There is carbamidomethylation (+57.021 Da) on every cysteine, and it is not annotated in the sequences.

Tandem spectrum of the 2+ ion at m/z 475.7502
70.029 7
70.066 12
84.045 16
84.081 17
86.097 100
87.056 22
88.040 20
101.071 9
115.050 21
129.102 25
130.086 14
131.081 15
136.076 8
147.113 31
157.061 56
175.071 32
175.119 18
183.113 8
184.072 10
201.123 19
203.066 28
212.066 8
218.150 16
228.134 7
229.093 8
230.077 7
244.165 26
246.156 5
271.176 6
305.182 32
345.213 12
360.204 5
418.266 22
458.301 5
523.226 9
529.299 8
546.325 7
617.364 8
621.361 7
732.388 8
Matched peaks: [(70.066, "immonium P"), (84.081, "immonium K-NH3"), (86.097, "immonium L/I"), (87.056, "a1"), (129.102, "y1-H2O"), (130.086, "y1-NH3"), (136.076, "immonium Y"), (147.113, "y1"), (212.066, "b2-NH3"), (229.093, "b2"), (244.165, "y2"), (345.213, "y3"), (458.301, "y4"), (621.361, "y5")]
Shortlist: {"NNTYITPK": "99%"}
Modifications: none
Precursor error: -1.1 ppm
Share of listed intensity explained: 43%
Cleavages seen: 6 of 7
Observed mass: 949.486 Da
Order not shown by the fragments: none

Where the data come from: Species: Segatella baroniae B14. Protein extraction, SDS-PAGE, in-gel tryptic digest, STAGE tips; nano-LC (C18, 110 min gradient) on Q Exactive HF-X, label-free quantification with MaxQuant. Sample conditions: strain: B14; material: cells; medium: M2-B. enzyme=trypsin. Fragmentation method: HCD.